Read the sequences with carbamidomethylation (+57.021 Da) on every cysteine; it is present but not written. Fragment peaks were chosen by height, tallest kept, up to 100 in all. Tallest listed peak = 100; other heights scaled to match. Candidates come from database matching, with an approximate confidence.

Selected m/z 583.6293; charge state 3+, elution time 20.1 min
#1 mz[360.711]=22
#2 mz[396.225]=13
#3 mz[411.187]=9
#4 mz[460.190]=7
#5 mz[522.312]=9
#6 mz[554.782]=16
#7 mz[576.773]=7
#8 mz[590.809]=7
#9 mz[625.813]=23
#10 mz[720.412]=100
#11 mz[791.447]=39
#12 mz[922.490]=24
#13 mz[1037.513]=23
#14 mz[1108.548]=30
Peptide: AAQDIAAADMAPTHPIR (90%)
Elemental formula: C74H121N23O24S
Theoretical neutral mass: 1747.8676 Da
Error: -0.8 ppm
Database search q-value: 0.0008
From protein: 14-3-3-like protein G-BOX factor 14 lambda (GRF6, P48349)
Protein positions: 160-176
Protein's organism: Arabidopsis thaliana
Residues the ladder does not order: A1-I5, P12-T13, H14-R17
Peak assignments: 522.312 is y4+ | 720.412 is y6+ | 360.711 is y6++ | 791.447 is y7+ | 396.225 is y7++ | 922.490 is y8+ | 1037.513 is y9+ | 1108.548 is y10+ | 554.782 is y10++ | 625.813 is y12++

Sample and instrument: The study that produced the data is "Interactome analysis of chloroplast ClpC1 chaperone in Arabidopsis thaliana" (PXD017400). The sample analysed here came from Arabidopsis thaliana. Protease for the digest: trypsin. The experiment used Q Exactive as its mass spectrometer.